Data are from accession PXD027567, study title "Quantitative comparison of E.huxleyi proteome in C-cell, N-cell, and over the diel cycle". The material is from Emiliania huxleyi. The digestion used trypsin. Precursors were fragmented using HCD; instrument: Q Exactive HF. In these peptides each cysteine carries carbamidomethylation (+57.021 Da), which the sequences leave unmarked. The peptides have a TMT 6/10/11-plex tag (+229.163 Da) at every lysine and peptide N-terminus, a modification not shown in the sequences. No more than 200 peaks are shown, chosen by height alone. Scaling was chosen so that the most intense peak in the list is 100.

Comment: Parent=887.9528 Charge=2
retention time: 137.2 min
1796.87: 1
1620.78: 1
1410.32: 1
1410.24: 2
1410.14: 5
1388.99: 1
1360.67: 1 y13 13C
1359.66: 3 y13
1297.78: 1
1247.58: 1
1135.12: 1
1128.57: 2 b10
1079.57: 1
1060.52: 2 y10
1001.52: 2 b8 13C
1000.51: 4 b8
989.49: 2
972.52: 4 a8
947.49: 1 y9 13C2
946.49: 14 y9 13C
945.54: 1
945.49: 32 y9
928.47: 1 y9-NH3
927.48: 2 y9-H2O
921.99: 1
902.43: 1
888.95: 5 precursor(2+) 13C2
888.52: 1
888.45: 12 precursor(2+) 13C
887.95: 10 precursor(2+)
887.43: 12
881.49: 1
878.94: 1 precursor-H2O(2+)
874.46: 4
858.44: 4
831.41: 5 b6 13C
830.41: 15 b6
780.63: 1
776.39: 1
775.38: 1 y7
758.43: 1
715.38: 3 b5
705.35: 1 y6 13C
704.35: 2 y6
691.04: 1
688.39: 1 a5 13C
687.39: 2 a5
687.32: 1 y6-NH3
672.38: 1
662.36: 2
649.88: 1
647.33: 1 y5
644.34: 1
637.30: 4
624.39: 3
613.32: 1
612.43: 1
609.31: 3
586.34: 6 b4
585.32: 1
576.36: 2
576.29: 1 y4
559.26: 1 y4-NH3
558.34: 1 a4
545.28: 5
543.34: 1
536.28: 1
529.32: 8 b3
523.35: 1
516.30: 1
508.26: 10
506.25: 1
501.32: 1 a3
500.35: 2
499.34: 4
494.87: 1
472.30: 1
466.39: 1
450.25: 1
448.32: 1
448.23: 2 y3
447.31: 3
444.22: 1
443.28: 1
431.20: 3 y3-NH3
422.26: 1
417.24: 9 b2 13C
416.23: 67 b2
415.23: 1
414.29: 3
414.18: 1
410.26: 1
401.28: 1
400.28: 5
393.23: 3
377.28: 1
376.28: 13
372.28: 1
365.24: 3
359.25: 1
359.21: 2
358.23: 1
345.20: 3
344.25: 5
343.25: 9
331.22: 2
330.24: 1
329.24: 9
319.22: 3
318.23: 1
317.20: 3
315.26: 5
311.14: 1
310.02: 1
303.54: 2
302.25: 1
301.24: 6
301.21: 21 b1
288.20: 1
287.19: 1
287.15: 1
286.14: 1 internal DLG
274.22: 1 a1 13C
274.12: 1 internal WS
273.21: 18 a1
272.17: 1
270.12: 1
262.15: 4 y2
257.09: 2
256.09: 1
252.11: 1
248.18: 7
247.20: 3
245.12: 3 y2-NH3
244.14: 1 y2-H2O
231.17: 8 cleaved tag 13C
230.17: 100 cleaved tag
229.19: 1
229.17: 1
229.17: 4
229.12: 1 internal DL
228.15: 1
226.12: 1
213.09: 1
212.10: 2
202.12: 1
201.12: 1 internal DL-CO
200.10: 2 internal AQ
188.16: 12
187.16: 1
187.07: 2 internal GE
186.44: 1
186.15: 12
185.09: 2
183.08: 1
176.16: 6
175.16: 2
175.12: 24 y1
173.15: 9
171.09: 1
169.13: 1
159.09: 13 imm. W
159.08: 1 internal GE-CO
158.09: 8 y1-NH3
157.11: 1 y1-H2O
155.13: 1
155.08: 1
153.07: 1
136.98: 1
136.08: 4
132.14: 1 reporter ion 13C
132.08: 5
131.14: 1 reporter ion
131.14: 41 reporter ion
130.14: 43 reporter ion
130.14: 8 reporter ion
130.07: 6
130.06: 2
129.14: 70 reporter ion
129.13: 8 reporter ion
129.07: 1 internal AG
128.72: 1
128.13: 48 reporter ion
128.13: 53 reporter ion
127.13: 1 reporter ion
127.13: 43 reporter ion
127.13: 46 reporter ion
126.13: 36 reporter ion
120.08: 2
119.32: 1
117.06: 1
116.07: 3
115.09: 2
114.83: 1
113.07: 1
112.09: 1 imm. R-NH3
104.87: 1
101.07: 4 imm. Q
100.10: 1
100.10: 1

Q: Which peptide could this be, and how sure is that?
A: ADLGEDGLAGAQWSR
Confidence in the match: very strong

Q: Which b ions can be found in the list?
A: b1, b2, b3, b4, b5, b6, b8 and b10.

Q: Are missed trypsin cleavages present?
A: Zero.

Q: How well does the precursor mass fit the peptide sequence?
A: Calculation gives m/z 887.9497, hence an error of +3.5 ppm.

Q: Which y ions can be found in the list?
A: y1, y2, y3, y4, y5, y6, y7, y9, y10 and y13.